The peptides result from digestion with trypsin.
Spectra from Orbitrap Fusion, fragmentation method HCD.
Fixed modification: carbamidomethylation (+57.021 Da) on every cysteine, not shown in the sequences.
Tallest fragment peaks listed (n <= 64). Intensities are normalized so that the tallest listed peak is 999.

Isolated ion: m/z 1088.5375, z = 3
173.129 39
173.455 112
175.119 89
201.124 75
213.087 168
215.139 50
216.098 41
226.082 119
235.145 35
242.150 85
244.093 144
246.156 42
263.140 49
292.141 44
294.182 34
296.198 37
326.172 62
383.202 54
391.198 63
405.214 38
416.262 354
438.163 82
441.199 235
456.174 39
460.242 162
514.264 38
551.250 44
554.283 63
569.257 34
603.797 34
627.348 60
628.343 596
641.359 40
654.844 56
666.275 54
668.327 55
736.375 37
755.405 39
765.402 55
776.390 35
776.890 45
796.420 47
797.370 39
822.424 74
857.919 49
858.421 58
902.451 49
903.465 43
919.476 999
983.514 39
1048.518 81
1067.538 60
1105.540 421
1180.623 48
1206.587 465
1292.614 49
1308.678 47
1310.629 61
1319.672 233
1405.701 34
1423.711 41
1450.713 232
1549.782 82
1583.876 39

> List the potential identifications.
ENPDLDLNKDGVIQYVMLTGEPGHPDAVAR
Estimated confidence: almost certain, 99%

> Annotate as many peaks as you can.
y1+ = 175.119, PD internal = 213.087, LT internal = 215.139, a2+ = 216.098, b2-H2O+ = 226.082, YV-CO internal = 235.145, IQ internal = 242.150, b2+ = 244.093, y2+ = 246.156, YV internal = 263.140, PGH internal = 292.141, PDL internal = 326.172, y7++ = 383.202, QYV internal = 391.198, IQY internal = 405.214, y4+ = 416.262, b4-H2O+ = 438.163, PDLD internal = 441.199, b4+ = 456.174, y9++ = 460.242, y5-NH3+ = 514.264, b5-H2O+ = 551.250, PDLDL internal = 554.283, b5+ = 569.257, y12++ = 603.797, y6+ = 628.343, b6-H2O+ = 666.275, PDLDLN internal = 668.327, y7+ = 765.402, b14++ = 776.390, b14++ isotope = 776.890, b7+ = 797.370, y8+ = 822.424, b15++ = 857.919, b15++ isotope = 858.421, y9-NH3+ = 902.451, y9+ = 919.476, y10+ = 1048.518, y11+ = 1105.540, y12+ = 1206.587, b12-H2O+ = 1292.614, b12+ = 1310.629, y13+ = 1319.672, b13-H2O+ = 1405.701, b13+ = 1423.711, y14+ = 1450.713, y15+ = 1549.782

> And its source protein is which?
D-galactose/methyl-galactoside binding periplasmic protein MglB (mglB, D5RD12), residues 164 to 193.

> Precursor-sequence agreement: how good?
The theoretical m/z is 1088.5382, which gives an error of -0.7 ppm.

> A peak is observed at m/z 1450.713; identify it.
The peak at m/z 1450.713 is y14+: the last 14 residues (MLTGEPGHPDAVAR), charge 1+.